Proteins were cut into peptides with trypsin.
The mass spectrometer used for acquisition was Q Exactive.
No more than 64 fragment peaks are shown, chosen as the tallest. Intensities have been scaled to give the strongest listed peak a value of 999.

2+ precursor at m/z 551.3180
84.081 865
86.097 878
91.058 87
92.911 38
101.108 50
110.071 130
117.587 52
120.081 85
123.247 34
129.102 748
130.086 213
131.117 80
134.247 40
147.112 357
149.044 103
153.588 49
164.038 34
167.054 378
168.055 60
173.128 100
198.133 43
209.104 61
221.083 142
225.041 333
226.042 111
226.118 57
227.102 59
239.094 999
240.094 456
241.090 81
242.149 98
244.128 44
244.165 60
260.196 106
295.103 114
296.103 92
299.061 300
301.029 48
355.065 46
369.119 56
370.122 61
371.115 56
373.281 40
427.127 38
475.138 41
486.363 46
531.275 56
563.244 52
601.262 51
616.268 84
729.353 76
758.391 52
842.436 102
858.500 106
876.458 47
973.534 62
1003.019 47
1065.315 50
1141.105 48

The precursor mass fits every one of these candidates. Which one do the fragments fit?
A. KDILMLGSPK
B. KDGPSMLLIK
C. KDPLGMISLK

Answer B: KDGPSMLLIK. Count the b and y ions that match: 5 for A, 10 for B and 6 for C.

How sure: 99%
Labelled peaks:
imm K-NH3 84.081
imm L/I 86.097
a(1) 101.108
y(1)-H2O 129.102
y(1)-NH3 130.086
y(1) 147.112
b(2)-H2O 226.118
b(2)-NH3 227.102
b(2) 244.128
y(2) 260.196
y(3) 373.281
y(4) 486.363
b(6) 616.268
b(7) 729.353
b(8) 842.436
y(8) 858.500
y(9) 973.534